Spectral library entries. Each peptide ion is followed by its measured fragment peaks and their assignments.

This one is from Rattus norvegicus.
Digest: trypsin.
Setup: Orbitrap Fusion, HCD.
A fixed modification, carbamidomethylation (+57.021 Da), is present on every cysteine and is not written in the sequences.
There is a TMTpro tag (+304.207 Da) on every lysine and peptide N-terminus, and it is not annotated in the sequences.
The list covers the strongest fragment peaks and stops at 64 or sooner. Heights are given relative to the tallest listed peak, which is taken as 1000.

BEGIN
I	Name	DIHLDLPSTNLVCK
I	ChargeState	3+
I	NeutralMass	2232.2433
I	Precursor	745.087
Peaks
• 157.097 — 19 <internal PS-CO>,
• 167.081 — 23 <internal PS-H2O>,
• 173.499 — 49,
• 175.119 — 22,
• 185.092 — 39 <internal PS>,
• 200.139 — 29,
• 216.098 — 38 <internal TN>,
• 230.170 — 61,
• 233.180 — 22,
• 250.118 — 32,
• 251.150 — 41 <internal IH>,
• 268.129 — 43 <internal PST-H2O>,
• 286.140 — 21 <internal PST>,
• 305.214 — 74 <whole tag>,
• 306.179 — 35 <y(2)^2>,
• 321.698 — 74,
• 323.225 — 28,
• 329.182 — 27 <internal TNL>,
• 335.695 — 359 <b(3)^2>,
• 337.150 — 17,
• 366.177 — 41 <internal HLD>,
• 382.172 — 40,
• 388.288 — 44,
• 392.238 — 60 <b(4)^2>,
• 400.182 — 97 <internal PSTN>,
• 420.241 — 357 <b(1)>,
• 440.745 — 20 <b(5)-H2O^2>,
• 449.250 — 30,
• 449.751 — 1000 <b(5)^2>,
• 451.320 — 222 <y(1)>,
• 479.261 — 83 <internal IHLD>,
• 483.290 — 26,
• 485.271 — 44,
• 492.296 — 87,
• 495.256 — 17,
• 505.330 — 36 <a(2)>,
• 506.293 — 191 <b(6)^2>,
• 513.266 — 73 <internal PSTNL>,
• 533.325 — 322 <b(2)>,
• 554.819 — 55 <b(7)^2>,
• 589.330 — 25 <b(8)-H2O^2>,
• 594.324 — 16 <y(2)-NH3>,
• 598.335 — 23 <b(8)^2>,
• 611.350 — 485 <y(2)>,
• 630.848 — 25,
• 639.854 — 28 <b(9)-H2O^2>,
• 640.356 — 29 <b(9)-H2O^2 iso1>,
• 642.389 — 43 <a(3)>,
• 670.384 — 176 <b(3)>,
• 696.875 — 31 <b(10)-H2O^2>,
• 705.881 — 26 <b(10)^2>,
• 706.381 — 26 <b(10)^2 iso1>,
• 710.419 — 232 <y(3)>,
• 755.473 — 17 <a(4)>,
• 762.422 — 19 <b(11)^2>,
• 783.468 — 45 <b(4)>,
• 800.495 — 16,
• 823.503 — 49 <y(4)>,
• 898.495 — 273 <b(5)>,
• 937.545 — 31 <y(5)>,
• 983.583 — 27 <a(6)>,
• 1011.578 — 137 <b(6)>,
• 1125.623 — 18 <y(7)>,
• 1222.678 — 42 <y(8)>
END
Reliability: secure

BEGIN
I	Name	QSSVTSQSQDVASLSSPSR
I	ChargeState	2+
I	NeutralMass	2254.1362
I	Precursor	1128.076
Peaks
• 138.055 — 38,
• 173.497 — 106,
• 173.502 — 98,
• 175.119 — 164 <y(1)>,
• 185.092 — 46 <internal SP>,
• 230.170 — 246,
• 232.177 — 63,
• 233.180 — 99,
• 245.124 — 39 <y(2)-NH3>,
• 305.214 — 225 <whole tag>,
• 322.241 — 97,
• 331.125 — 39 <internal SQD>,
• 342.177 — 224 <y(3)-NH3>,
• 359.203 — 252 <y(3)>,
• 405.278 — 209 <a(1)>,
• 429.208 — 78 <y(4)-NH3>,
• 432.269 — 43,
• 433.272 — 782 <b(1)>,
• 446.235 — 204 <y(4)>,
• 480.218 — 44,
• 492.310 — 66 <a(2)>,
• 520.305 — 314 <b(2)>,
• 533.267 — 239 <y(5)>,
• 579.341 — 89 <a(3)>,
• 589.325 — 70 <b(3)-H2O>,
• 607.336 — 452 <b(3)>,
• 646.351 — 157 <y(6)>,
• 675.907 — 47,
• 678.409 — 176 <a(4)>,
• 688.394 — 95 <b(4)-H2O>,
• 705.399 — 37,
• 706.404 — 372 <b(4)>,
• 733.383 — 240 <y(7)>,
• 762.379 — 37,
• 763.427 — 41,
• 779.456 — 52 <a(5)>,
• 786.407 — 40 <y(8)-H2O>,
• 804.420 — 237 <y(8)>,
• 807.452 — 314 <b(5)>,
• 876.474 — 55 <b(6)-H2O>,
• 885.478 — 39 <y(9)-H2O>,
• 894.483 — 123 <b(6)>,
• 903.488 — 1000 <y(9)>,
• 911.511 — 46,
• 1001.488 — 49 <y(10)-NH3>,
• 1004.532 — 49 <b(7)-H2O>,
• 1018.516 — 108 <y(10)>,
• 1022.542 — 154 <b(7)>,
• 1109.574 — 68 <b(8)>,
• 1110.061 — 44,
• 1119.069 — 244 <precursor-H2O^2>,
• 1146.573 — 104 <y(11)>,
• 1233.605 — 201 <y(12)>,
• 1237.634 — 55 <b(9)>,
• 1255.654 — 42,
• 1335.634 — 39 <b(10)-NH3>,
• 1352.659 — 211 <b(10)>,
• 1361.661 — 76 <y(13)>,
• 1448.694 — 240 <y(14)>,
• 1451.728 — 81 <b(11)>,
• 1549.743 — 231 <y(15)>,
• 1648.814 — 89 <y(16)>,
• 1735.845 — 90 <y(17)>,
• 1822.871 — 158 <y(18)>
END
Reliability: secure

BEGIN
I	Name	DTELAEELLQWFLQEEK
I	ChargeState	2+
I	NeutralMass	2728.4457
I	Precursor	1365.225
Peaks
• 159.092 — 59 <W immonium>,
• 173.500 — 519,
• 230.170 — 296,
• 232.177 — 60,
• 233.180 — 161,
• 242.150 — 113 <internal LQ>,
• 305.214 — 268 <whole tag>,
• 330.129 — 77 <internal AEE>,
• 334.154 — 75 <internal WF>,
• 341.145 — 133,
• 369.141 — 70,
• 382.212 — 86,
• 388.288 — 180,
• 404.282 — 108,
• 417.730 — 95,
• 420.241 — 589 <b(1)>,
• 438.742 — 67,
• 443.213 — 62 <internal ELAE>,
• 451.320 — 700 <y(1)>,
• 482.251 — 116,
• 521.289 — 184 <b(2)>,
• 546.773 — 185,
• 562.351 — 68 <y(2)-H2O>,
• 579.358 — 68,
• 580.362 — 356 <y(2)>,
• 599.006 — 55,
• 599.805 — 103,
• 606.307 — 54,
• 622.335 — 150 <a(3)>,
• 649.333 — 96,
• 650.331 — 867 <b(3)>,
• 658.343 — 280,
• 683.338 — 66,
• 709.405 — 481 <y(3)>,
• 718.404 — 73,
• 719.067 — 57,
• 735.421 — 73 <a(4)>,
• 745.403 — 53 <b(4)-H2O>,
• 763.415 — 663 <b(4)>,
• 819.453 — 134 <y(4)-H2O>,
• 820.437 — 164 <y(4)-NH3>,
• 833.449 — 66,
• 834.452 — 591 <b(5)>,
• 837.463 — 441 <y(4)>,
• 876.474 — 314,
• 935.496 — 70 <a(6)>,
• 950.547 — 423 <y(5)>,
• 963.494 — 519 <b(6)>,
• 1048.344 — 56,
• 1064.544 — 87 <a(7)>,
• 1079.597 — 58 <y(6)-H2O>,
• 1092.536 — 1000 <b(7)>,
• 1097.615 — 392 <y(6)>,
• 1177.622 — 76 <a(8)>,
• 1187.613 — 89 <b(8)-H2O>,
• 1205.620 — 649 <b(8)>,
• 1283.695 — 246 <y(7)>,
• 1290.712 — 67 <a(9)>,
• 1300.696 — 69 <b(9)-H2O>,
• 1315.679 — 73,
• 1318.703 — 360 <b(9)>,
• 1335.733 — 90,
• 1411.757 — 103 <y(8)>,
• 1446.761 — 307 <b(10)>
END
Reliability: secure